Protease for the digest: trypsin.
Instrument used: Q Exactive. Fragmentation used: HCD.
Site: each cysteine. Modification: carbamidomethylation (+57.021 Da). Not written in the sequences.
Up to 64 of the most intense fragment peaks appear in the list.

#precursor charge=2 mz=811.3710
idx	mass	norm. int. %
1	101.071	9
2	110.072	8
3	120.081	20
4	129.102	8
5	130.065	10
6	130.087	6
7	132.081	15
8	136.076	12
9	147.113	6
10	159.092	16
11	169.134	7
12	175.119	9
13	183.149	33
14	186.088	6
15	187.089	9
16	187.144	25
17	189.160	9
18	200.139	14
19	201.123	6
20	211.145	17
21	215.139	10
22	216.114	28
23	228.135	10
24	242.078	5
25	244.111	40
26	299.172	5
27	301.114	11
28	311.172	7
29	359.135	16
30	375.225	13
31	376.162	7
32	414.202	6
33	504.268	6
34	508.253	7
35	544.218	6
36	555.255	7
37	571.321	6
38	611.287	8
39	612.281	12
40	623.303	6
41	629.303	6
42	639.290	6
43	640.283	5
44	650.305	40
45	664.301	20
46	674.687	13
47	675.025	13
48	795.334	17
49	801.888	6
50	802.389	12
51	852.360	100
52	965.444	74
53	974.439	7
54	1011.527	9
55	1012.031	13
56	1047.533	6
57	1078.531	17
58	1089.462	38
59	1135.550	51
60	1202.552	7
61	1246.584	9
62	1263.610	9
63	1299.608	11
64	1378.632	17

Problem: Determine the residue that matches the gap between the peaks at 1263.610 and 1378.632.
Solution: The distance between the peaks is 115.022, which fits the residue mass of aspartate (D), 115.027.

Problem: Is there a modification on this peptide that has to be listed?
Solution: None to report.

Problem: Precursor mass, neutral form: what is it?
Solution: 1620.727 Da. Working: subtract the proton mass 1.00728 from the m/z, then multiply by 2.

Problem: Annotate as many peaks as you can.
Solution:
101.071,immonium Q
129.102,y1-H2O
130.087,y1-NH3
147.113,y1
159.092,immonium W
186.088,internal-QG
216.114,a2
244.111,b2
299.172,internal-QGL
301.114,internal-DQG
359.135,b3
414.202,internal-DQGL
504.268,y4
544.218,b5
623.303,y11-H2O 2+
639.290,b6-H2O
664.301,y5
795.334,y6
852.360,y7
965.444,y8
1078.531,y9
1135.550,y10
1246.584,y11-NH3
1263.610,y11
1378.632,y12

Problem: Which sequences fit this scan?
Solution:
1. GWDQGLLGMCIDEK [99%]

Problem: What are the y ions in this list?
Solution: y1, y4, y5, y6, y7, y8, y9, y10, y11 and y12.

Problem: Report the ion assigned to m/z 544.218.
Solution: Ion b5 is the peak at m/z 544.218: the first 5 residues (GWDQG), charge 1+.